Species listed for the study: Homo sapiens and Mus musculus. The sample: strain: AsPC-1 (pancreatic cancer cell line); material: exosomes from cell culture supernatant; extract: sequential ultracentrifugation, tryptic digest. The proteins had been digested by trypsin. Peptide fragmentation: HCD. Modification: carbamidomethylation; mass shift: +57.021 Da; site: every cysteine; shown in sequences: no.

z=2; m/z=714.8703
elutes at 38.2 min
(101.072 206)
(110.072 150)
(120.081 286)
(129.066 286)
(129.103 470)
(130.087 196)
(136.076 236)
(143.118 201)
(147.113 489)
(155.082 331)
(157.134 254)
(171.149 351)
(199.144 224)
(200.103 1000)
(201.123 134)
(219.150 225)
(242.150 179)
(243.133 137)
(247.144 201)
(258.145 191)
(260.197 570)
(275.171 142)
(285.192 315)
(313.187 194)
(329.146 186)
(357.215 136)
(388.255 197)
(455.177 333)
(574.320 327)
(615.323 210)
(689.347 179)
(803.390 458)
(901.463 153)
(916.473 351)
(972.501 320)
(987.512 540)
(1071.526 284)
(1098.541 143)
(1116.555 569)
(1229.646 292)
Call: GAAIEALNDGELQK
ID confidence: 0.99
Could also be: none
Modified residues: none
Calculated mass: 1427.7256 Da
Matched intensity: 61%
Source protein: Hsc70-interacting protein (St13, Q99L47)
Location: 118-131
Organism: Mus musculus
Residues whose order the peaks leave open: G1-A2, G10-E11
Peak labels:
* 101.072 = a2
* 129.066 = b2
* 129.103 = y1-H2O
* 130.087 = y1-NH3
* 147.113 = y1
* 200.103 = b3
* 242.150 = internal LQ
* 243.133 = internal IE
* 258.145 = y2-NH3
* 275.171 = y2
* 285.192 = a4
* 313.187 = b4
* 388.255 = y3
* 574.320 = y5
* 615.323 = y11(2+)
* 689.347 = y6
* 803.390 = y7
* 916.473 = y8
* 987.512 = y9
* 1098.541 = y10-H2O
* 1116.555 = y10
* 1229.646 = y11